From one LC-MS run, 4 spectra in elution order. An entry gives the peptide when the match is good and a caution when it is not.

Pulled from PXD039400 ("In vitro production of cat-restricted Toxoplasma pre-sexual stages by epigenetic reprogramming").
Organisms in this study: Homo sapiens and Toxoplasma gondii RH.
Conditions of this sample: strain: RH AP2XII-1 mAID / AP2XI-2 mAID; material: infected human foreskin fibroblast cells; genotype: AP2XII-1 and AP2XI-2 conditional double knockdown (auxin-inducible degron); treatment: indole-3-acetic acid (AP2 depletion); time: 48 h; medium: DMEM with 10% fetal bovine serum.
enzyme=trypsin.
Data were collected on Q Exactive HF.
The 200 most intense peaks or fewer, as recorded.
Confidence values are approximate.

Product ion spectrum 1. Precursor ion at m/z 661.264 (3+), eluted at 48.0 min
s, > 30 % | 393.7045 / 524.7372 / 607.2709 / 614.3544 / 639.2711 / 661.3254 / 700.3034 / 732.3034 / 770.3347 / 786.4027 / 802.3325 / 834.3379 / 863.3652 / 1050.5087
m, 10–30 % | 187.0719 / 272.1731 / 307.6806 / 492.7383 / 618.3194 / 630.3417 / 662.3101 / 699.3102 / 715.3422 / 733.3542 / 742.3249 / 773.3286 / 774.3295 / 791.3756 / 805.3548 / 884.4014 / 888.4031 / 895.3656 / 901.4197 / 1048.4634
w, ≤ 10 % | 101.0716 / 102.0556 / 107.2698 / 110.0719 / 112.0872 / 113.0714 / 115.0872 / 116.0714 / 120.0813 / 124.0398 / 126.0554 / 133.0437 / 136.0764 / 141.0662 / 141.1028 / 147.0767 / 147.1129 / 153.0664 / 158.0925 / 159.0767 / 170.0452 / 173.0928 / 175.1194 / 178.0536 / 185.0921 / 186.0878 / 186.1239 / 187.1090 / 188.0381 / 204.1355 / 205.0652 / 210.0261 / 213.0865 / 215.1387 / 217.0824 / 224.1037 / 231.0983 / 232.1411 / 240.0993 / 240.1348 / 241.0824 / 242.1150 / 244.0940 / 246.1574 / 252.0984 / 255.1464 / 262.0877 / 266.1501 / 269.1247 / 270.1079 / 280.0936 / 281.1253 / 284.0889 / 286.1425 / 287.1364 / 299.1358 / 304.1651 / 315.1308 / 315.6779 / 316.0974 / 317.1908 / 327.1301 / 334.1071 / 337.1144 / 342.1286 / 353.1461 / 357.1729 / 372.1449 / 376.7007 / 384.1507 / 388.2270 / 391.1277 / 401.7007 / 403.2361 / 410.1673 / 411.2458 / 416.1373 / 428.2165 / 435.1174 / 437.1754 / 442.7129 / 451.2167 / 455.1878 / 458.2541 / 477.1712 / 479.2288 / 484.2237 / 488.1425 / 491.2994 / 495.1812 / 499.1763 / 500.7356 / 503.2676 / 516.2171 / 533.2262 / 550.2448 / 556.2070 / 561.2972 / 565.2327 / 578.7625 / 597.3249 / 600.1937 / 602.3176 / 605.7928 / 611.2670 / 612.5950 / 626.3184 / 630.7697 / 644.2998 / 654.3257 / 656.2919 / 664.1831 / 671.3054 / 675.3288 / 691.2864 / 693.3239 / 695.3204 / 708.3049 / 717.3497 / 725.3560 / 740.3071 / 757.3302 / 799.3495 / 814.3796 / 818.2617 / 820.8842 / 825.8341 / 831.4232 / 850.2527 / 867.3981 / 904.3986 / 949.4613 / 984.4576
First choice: no reliable match
Measured neutral mass: 1980.770 Da

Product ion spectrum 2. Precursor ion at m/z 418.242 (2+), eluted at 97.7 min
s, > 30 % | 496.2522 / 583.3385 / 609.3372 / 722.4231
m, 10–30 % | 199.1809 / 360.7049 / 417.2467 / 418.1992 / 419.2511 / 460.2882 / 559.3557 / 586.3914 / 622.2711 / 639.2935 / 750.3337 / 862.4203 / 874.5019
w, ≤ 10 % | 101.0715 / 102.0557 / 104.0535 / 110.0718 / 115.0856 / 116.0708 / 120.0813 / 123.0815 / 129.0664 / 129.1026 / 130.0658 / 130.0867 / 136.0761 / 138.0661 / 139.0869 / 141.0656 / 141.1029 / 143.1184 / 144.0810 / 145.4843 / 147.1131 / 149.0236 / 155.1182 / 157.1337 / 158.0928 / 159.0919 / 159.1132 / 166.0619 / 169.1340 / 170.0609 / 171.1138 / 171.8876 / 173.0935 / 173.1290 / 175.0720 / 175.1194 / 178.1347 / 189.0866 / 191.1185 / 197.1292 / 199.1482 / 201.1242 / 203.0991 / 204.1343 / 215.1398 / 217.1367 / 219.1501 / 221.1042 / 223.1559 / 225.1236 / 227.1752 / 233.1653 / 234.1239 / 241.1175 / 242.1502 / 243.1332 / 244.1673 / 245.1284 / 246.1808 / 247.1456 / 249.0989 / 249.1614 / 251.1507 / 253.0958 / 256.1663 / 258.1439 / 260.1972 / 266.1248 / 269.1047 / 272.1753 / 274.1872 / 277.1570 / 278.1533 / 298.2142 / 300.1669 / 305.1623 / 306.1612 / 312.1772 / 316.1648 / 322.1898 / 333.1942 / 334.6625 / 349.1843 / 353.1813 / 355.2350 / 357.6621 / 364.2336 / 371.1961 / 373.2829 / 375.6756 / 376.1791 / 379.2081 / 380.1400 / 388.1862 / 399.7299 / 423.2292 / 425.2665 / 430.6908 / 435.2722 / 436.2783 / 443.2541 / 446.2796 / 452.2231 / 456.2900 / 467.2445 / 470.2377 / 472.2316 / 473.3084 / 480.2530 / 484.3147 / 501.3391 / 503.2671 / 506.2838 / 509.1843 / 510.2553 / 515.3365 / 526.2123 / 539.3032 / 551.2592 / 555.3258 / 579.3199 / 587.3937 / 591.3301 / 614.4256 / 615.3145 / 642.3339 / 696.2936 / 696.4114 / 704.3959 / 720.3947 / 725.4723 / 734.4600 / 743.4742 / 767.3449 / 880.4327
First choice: QKVGTFR
Posterior probability: 0.45
Not ruled out: STSLLWK isolated at M+1 (prob. 0.20)
The fragments do not clearly separate these candidates.
Measured neutral mass: 834.469 Da
Matched peaks (first sequence): y1 175.12, y2 322.19, y3 423.23, y4 480.25, y5 579.32, y1-17 158.09, y2-17 305.16, a1 101.07, imm F 120.08

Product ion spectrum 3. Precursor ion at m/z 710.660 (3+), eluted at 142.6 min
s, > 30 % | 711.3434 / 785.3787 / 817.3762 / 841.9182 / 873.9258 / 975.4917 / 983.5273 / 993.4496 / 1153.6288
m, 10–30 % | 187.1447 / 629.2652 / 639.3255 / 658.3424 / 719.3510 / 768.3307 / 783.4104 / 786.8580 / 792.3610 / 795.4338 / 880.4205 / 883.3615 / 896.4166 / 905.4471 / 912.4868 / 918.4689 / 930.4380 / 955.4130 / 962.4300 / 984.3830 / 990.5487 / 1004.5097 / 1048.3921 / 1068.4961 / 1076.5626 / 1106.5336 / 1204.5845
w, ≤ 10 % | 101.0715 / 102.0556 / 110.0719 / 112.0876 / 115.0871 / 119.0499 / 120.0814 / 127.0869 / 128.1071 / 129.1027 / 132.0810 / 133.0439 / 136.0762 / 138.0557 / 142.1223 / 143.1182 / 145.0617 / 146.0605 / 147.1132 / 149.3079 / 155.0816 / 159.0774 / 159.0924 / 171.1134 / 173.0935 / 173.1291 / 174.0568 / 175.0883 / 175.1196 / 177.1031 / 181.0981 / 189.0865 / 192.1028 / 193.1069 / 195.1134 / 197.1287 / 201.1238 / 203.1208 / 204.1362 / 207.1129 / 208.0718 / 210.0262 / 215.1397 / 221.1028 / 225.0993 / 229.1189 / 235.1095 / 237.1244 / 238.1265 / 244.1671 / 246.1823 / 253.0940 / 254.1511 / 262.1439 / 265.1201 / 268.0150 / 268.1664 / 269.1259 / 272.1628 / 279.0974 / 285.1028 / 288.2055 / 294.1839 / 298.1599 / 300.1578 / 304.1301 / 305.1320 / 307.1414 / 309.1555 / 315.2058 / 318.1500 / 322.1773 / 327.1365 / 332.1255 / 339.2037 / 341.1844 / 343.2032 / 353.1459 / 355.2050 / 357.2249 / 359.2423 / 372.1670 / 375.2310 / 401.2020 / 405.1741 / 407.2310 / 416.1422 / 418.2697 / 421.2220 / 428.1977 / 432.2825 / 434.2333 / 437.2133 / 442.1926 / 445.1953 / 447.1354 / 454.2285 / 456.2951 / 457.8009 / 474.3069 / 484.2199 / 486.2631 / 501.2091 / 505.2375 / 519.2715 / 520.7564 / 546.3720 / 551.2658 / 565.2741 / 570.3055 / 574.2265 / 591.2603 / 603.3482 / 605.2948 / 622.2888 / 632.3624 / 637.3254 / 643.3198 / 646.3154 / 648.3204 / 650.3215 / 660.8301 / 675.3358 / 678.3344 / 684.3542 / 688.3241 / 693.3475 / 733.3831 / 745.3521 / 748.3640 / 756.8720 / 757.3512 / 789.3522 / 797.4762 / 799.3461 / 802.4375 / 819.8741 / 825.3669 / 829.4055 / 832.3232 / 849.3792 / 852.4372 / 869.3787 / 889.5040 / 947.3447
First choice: unknown
Measured neutral mass: 2128.958 Da

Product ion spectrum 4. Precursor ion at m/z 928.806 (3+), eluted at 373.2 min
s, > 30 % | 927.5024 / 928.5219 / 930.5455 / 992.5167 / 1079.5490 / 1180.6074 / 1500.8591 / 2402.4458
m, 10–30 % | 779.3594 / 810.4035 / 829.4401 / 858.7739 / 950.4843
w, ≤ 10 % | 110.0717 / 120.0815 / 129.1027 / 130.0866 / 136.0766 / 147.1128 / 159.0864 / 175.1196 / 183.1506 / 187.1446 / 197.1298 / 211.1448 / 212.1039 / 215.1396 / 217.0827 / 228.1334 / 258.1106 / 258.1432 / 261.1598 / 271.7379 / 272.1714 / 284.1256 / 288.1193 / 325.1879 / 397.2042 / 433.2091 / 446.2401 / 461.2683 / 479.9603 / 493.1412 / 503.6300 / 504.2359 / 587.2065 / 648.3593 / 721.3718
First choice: EATLEYPINVLM(+15.99)TLTSGTLFQSSPR
Posterior probability: 0.90
Modifications: oxidation on M12
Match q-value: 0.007
Measured neutral mass: 2783.396 Da
Matched peaks: y1 175.12, y2 272.17, y4 446.24, y6 721.37, y9 992.52, y10 1079.55, y11 1180.61, b3-18 284.13, b4-18 397.20, PI-28 internal 183.15, TL-28 internal 187.14, TL-18 internal 197.13, PI internal 211.14, TL internal 215.14, IN internal 228.13, LF internal 261.16, PIN internal 325.19, imm F 120.08, imm Y 136.08